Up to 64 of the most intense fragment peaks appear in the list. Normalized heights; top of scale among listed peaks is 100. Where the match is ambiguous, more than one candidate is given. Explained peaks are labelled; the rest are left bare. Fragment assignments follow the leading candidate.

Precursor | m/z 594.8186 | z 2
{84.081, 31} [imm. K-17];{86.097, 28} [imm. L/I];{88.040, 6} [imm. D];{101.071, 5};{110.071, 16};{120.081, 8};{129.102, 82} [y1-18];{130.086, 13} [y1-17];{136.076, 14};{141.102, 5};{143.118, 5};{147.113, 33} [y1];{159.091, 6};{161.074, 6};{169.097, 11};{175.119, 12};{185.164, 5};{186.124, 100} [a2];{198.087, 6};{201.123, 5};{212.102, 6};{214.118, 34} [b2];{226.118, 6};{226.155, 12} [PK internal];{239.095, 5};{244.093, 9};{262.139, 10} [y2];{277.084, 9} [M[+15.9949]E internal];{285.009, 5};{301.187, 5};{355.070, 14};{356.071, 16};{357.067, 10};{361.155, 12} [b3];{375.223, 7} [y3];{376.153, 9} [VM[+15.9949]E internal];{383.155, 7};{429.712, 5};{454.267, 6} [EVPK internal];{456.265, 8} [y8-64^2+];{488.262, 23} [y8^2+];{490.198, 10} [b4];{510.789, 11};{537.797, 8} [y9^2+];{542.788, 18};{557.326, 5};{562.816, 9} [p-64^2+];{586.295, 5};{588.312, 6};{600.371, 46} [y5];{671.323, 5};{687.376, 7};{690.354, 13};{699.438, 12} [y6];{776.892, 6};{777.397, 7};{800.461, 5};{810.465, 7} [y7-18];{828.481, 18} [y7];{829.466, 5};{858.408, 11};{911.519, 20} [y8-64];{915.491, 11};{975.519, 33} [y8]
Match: NVM[+15.9949]EVPKLDK - 99%
Mods: oxidation on M3 | Elemental formula: C51H89N13O17S | Mass error: +0.5 ppm | Share of listed intensity explained: 65% | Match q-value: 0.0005 | Precursor neutral mass: 1187.623 Da
Probably mixed in: M[+15.9949]KDIVEVAGGR/2 at m/z 595.81, with 175.119 is y1, 588.312 is y6, 687.376 is y7, 800.461 is y8, 915.491 is y9

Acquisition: Proteolytic enzyme: trypsin.